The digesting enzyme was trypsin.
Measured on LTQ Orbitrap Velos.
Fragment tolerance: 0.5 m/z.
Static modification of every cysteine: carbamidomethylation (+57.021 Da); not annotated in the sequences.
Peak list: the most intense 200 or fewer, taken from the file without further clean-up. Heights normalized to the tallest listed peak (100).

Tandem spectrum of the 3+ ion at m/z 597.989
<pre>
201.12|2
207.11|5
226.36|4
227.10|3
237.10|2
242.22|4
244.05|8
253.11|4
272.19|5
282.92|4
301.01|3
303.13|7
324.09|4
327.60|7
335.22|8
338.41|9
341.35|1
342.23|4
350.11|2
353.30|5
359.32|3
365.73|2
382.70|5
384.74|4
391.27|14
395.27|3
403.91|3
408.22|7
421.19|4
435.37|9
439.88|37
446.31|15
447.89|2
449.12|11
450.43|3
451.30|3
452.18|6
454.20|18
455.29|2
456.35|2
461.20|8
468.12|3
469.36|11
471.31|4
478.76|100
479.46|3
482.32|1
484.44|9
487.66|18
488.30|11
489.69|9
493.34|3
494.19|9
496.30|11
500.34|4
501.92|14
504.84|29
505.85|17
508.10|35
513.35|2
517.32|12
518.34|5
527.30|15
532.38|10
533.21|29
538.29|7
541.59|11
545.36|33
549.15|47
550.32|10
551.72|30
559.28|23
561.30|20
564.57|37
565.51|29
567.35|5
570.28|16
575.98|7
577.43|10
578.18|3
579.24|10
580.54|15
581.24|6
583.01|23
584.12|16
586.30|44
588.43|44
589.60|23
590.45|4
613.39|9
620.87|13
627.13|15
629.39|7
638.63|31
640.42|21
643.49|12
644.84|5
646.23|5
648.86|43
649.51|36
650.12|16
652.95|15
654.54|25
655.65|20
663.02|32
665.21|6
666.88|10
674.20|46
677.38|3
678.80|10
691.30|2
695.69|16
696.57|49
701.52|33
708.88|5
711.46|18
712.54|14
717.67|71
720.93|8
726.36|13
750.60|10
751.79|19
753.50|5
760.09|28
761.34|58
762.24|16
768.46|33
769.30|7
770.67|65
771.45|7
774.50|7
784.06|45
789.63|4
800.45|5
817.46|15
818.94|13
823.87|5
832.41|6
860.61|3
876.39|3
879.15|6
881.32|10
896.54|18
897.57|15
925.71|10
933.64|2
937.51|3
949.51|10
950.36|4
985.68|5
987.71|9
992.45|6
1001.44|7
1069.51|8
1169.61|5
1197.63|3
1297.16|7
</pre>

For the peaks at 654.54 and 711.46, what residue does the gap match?
Gap 56.92: glycine (G), residue mass 57.02.

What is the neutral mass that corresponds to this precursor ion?
1790.945 Da [(m/z − 1.00728) × 3].

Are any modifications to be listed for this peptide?
None to report.

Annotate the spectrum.
446.31 = y4 | 517.32 = y5 | 654.54 = y6 | 711.46 = y7 | 768.46 = y8 | 549.15 = y11 2+ | 1197.63 = y12 | 648.86 = y13 2+ | 717.67 = y14 2+ | 478.76 = y14 3+ | 761.34 = y15 2+ | 817.46 = y16 2+ | 545.36 = y16 3+ | 564.57 = y17 3+ | 272.19 = b3 | 359.32 = b4 | 496.30 = b5 | 696.57 = b7 | 541.59 = b11 2+ | 570.28 = b12 2+ | 638.63 = b13 2+ | 674.20 = b14 2+ | 760.09 = b16 2+ | 532.38 = b11-H2O 2+ | 439.88 = b9-H2O 2+ or y9-H2O 2+ | 449.12 = y9 2+ or b9 2+ | 896.54 = y9 or b9 | 518.34 = y5 13C | 769.30 = y8 13C

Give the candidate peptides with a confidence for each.
  TGLSHVTSLQGGHAATVR (confidence 99%)

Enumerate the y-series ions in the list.
y4, y5, y6, y7, y8, y11, y12, y13, y14, y15, y16 and y17.

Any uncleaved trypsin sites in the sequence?
Missed sites: 0.

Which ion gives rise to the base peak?
The peak at m/z 478.76 belongs to y14 3+, i.e. the last 14 residues (HVTSLQGGHAATVR), charge 3+.